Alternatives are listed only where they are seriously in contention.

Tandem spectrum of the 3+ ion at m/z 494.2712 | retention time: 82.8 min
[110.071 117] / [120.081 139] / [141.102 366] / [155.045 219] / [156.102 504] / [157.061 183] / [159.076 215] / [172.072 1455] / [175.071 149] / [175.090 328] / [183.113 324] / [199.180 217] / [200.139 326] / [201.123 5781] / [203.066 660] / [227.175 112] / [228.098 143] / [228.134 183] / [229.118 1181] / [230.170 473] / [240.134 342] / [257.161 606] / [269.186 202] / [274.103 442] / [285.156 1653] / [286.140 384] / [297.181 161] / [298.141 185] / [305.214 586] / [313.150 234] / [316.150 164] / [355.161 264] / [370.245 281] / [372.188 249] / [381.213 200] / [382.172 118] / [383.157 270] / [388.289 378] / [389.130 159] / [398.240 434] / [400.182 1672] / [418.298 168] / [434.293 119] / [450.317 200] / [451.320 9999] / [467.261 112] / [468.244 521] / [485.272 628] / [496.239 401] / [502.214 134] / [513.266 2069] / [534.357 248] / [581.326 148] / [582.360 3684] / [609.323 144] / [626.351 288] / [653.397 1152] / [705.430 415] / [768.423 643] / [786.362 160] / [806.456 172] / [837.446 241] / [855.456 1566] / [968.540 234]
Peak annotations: {"y1": 451.32, "a2": 201.12, "y2": 582.36, "b5": 513.27, "b4": 400.18, "internal IGN": 285.16, "y5": 855.46, "internal GN": 172.07, "b2": 229.12, "y3": 653.40, "internal SD": 203.07, "y4": 768.42, "a5": 485.27, "cleaved tag": 305.21, "internal SDA": 274.10, "internal IGNI": 398.24, "b5-NH3": 496.24, "b3": 286.14, "internal NI-CO": 200.14, "b6": 626.35, "b4-NH3": 383.16, "a4": 372.19, "y5-H2O": 837.45, "y6": 968.54, "internal II-CO": 199.18, "internal ISD-H2O": 298.14, "internal NI": 228.13, "internal ISD": 316.15, "internal SD-CO": 175.07, "b6-NH3": 609.32, "y1-NH3": 434.29, "b4-H2O": 382.17, "internal II": 227.18}
Potential peptides:
1. DIGNIISDAMK[TMTpro] [very high]
Modifications: a TMTpro tag on K11
Molecular formula: C57[13C]7H110N14[15N]2O21S
Calculated monoisotopic mass: 1479.7928 Da
Precursor error: -0.7 ppm
Matched intensity: 82%
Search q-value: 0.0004
Measured neutral mass: 1479.792 Da
Residues the ladder does not order: D1-I2

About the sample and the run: Source organism: Rattus norvegicus. Experimental condition: material: hippocampus; time: young adult (8 weeks old at start); tmt mix: ethanol gavage and water gavage rats; fraction: 20. Enzyme used for proteolysis: trypsin. Acquisition instrument: Q Exactive HF.